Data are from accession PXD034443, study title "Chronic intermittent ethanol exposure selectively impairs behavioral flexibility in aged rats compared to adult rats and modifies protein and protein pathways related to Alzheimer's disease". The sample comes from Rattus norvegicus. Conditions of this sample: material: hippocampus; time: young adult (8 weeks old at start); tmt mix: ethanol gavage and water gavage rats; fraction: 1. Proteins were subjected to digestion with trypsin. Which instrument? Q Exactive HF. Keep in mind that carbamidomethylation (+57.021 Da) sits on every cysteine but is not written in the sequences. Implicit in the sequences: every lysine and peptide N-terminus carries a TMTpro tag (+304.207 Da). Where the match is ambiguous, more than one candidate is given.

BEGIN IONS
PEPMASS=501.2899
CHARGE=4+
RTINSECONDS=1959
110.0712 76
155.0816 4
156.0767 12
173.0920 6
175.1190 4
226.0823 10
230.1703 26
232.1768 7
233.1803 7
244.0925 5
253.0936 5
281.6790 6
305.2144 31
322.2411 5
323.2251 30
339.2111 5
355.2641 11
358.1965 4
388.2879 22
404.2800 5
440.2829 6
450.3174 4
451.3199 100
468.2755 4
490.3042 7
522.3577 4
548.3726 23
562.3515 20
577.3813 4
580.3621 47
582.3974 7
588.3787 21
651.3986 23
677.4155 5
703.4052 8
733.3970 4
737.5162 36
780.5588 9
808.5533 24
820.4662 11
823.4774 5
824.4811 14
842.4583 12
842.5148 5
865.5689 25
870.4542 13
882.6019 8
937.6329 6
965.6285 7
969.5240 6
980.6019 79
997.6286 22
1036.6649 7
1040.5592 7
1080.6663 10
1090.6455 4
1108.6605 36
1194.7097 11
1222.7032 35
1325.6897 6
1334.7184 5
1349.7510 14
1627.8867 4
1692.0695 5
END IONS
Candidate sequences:
1. KAGDQNEAEK 0.99
Modifications: only the fixed ones | Chemical formula: C67[13C]21H147N17[15N]6O28 | Calculated monoisotopic mass: 2001.1313 Da | Cleavages seen: 9 of 9 | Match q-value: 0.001 | Observed mass: 2001.130 Da
Marked peaks:
244.0925	int DQ
281.6790	y2-H2O++
305.2144	whole tag
451.3199	y1
562.3515	y2-H2O
580.3621	y2
651.3986	y3
737.5162	b1
780.5588	a2
808.5533	b2
865.5689	b3
980.6019	b4
1080.6663	a5
1090.6455	b5-H2O
1108.6605	b5
1194.7097	a6
1222.7032	b6
1334.7184	b7-NH3